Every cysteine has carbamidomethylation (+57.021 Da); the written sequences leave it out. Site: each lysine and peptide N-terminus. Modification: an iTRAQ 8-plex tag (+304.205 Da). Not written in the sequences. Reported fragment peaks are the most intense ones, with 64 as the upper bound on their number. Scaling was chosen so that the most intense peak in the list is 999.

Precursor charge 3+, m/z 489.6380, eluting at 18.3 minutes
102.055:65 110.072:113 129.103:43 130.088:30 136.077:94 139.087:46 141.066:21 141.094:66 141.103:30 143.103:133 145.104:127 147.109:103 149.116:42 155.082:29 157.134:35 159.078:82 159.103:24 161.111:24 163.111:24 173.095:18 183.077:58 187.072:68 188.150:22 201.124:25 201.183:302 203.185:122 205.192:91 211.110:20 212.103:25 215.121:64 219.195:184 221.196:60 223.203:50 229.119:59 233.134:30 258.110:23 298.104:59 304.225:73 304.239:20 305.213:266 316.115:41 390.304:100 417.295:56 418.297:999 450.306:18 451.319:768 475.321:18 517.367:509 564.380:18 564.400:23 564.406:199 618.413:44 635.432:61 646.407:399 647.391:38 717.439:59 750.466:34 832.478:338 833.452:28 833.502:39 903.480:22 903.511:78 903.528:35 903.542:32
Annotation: {"y1+": 451.319, "y2+": 564.400, "y3+": 635.432, "y4+": 750.466, "b1+": 418.297, "b2+": 517.367, "b3+": 646.407, "b4+": 717.439, "b5+": 832.478, "b6+": 903.511, "a1+": 390.304, "a3+": 618.413, "int. AD-CO": 159.078, "int. AD": 187.072, "int. VE-CO": 201.124, "int. VE-H2O": 211.110, "int. VE": 229.119, "int. ADA": 258.110, "int. EAD-H2O": 298.104, "int. EAD": 316.115, "imm E": 102.055, "cleaved tag": 305.213}
Best match: LVEADALK (99%)
PTMs: only the fixed ones
Chemical formula: C52[13C]14H115N15[15N]2O19
Calculated mass: 1465.8966 Da

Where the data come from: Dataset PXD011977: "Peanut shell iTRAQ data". Biological source: Arachis hypogaea. Recorded for this sample: run type: fraction series; material: shell; extract: high-pH reversed-phase peptide fraction; itraq channels: mixed treatment conditions. Cleavage enzyme: trypsin. The measurements were made on TripleTOF 5600.